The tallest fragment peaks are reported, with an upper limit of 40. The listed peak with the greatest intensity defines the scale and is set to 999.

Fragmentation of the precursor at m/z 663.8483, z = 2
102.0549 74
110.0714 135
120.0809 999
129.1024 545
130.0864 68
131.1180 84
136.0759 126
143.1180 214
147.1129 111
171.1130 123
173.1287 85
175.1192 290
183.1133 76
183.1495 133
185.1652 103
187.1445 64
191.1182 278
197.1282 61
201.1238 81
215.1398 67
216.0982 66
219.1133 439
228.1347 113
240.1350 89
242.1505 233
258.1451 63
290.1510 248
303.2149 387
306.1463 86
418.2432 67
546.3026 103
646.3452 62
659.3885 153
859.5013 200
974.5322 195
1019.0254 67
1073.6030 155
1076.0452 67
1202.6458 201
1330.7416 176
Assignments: no assignments
Leading candidate: unknown
Measured neutral mass: 1325.682 Da

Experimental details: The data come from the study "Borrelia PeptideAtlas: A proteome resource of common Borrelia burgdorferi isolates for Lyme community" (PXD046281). The sample was taken from Borreliella burgdorferi. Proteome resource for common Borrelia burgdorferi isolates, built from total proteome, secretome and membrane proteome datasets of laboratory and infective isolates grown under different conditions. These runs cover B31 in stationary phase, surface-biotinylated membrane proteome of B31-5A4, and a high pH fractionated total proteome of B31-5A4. Conditions of this sample: run type: fraction series; strain: B31-5A4; extract: total proteome, high pH reversed-phase fractionation; fraction: fraction 8.